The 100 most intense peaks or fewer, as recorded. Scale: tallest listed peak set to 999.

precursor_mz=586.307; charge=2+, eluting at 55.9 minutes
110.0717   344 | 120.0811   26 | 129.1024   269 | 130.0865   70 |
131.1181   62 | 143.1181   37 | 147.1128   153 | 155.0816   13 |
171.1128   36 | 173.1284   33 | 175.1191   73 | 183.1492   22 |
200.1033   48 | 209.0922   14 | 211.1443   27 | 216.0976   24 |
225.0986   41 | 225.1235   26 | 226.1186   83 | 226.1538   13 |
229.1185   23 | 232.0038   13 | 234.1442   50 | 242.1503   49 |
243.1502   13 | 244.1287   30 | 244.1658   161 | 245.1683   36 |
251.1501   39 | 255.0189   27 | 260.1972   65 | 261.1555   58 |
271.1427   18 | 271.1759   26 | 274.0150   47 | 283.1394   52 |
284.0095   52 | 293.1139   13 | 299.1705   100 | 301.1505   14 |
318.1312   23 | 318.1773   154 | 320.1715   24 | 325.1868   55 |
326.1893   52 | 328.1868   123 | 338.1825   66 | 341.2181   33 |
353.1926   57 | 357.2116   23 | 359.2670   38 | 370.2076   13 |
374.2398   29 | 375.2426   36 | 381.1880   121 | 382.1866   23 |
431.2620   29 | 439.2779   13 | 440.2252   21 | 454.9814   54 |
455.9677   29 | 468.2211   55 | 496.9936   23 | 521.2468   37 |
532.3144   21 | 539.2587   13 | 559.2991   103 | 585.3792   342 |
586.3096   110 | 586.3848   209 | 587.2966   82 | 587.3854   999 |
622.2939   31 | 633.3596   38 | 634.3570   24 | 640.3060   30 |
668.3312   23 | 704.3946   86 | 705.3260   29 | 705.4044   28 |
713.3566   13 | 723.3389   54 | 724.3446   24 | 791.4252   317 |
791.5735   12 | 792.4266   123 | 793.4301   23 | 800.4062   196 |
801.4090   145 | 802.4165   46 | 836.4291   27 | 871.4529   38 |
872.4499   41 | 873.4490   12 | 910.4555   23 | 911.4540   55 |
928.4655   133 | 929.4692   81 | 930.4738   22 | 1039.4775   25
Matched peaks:
imm. H: 110.0717
y1-H2O: 129.1024
y1-NH3: 130.0865
y1: 147.1128
b2-H2O: 226.1186
b2: 244.1287
y2: 261.1555
y3-NH3: 301.1505
y3: 318.1773
internal LHS-H2O: 320.1715
internal LHS: 338.1825
a3: 353.1926
b3: 381.1880
y4: 431.2620
a4: 440.2252
b4: 468.2211
b5-H2O: 521.2468
y5: 532.3144
b5: 539.2587
precursor++: 586.3096
b6-H2O: 622.2939
y6: 633.3596
y6 13C: 634.3570
b6: 640.3060
y7: 704.3946
y7 13C: 705.4044
b7-H2O: 723.3389
b7-H2O 13C: 724.3446
y8: 791.4252
y8 13C: 792.4266
y8 13C2: 793.4301
b8-H2O: 836.4291
b9: 911.4540
Matches:
1) (carb)-SLHSATTIGNK (firm)
Modifications: carbamylation on the N-terminus | Intensity explained: 37% | Taxon: Homo sapiens | Order taken from the database: S1-L2

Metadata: The sample analysed here came from Homo sapiens. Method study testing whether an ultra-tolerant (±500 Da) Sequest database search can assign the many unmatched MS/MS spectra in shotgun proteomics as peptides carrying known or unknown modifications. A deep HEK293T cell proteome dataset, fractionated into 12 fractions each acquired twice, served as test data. The sample: strain: HEK293T; material: cells; method: Q Exactive, data-dependent MS/MS. The protein sample was treated with trypsin for digestion. Ions fragmented via HCD.